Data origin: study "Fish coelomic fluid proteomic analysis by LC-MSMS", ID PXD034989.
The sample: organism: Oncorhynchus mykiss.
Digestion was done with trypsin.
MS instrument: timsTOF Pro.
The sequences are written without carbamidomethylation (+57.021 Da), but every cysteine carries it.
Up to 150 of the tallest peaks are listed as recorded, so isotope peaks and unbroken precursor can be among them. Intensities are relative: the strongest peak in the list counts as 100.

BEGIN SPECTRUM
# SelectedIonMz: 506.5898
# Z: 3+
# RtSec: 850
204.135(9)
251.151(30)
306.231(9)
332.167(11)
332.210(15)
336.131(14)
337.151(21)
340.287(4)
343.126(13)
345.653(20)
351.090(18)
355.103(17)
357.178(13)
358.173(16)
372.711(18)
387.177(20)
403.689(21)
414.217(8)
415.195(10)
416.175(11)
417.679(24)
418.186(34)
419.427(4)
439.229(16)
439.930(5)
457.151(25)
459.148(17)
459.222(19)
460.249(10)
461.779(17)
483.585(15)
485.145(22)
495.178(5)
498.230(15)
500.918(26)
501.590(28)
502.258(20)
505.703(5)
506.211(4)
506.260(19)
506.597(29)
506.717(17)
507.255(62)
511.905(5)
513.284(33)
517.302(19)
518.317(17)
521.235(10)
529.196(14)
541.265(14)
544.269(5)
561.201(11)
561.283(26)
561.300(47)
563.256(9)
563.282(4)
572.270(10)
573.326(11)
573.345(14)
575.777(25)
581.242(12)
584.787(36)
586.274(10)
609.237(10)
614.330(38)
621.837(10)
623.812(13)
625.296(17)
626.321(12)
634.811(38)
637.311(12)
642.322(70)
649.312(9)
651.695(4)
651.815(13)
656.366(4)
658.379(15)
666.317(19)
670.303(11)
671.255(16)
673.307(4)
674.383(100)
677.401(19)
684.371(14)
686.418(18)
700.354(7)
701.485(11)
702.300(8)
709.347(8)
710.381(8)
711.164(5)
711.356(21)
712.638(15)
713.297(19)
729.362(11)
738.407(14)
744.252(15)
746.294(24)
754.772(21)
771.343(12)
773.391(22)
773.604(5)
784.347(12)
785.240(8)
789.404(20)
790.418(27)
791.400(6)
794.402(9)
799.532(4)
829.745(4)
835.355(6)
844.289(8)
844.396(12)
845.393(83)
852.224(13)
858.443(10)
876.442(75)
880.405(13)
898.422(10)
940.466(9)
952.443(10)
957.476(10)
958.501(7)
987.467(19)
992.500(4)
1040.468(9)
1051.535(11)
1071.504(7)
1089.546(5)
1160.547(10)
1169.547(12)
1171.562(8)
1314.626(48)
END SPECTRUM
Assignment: HLVYESDLNKDGK [0.99]
Molecular formula: C66H104N18O23
Calculated mass: 1516.7522 Da
Mass error: -3.0 ppm
Cleavages seen: 9 of 12
Precursor neutral mass: 1516.748 Da
Order not fixed by the main ion series: H1-L2, K10-D11, G12-K13
Peaks accounted for:
  204.135 y2
  251.151 b2
  332.210 b3-H2O
  358.173 int. NKD
  415.195 int. NKDG
  495.178 int. YESD
  500.918 parent-NH3+++
  506.597 parent+++
  513.284 b4
  544.269 y5-NH3
  561.300 y5
  575.777 y10-H2O++
  584.787 y10++
  614.330 a5
  625.296 y11-H2O++
  642.322 b5
  649.312 b11-NH3++
  656.366 y6-H2O
  674.383 y6
  711.356 b6-H2O
  729.362 b6
  789.404 y7
  844.396 b7
  858.443 y8-H2O
  876.442 y8
  957.476 b8
  987.467 y9-H2O
  1071.504 b9
  1314.626 b11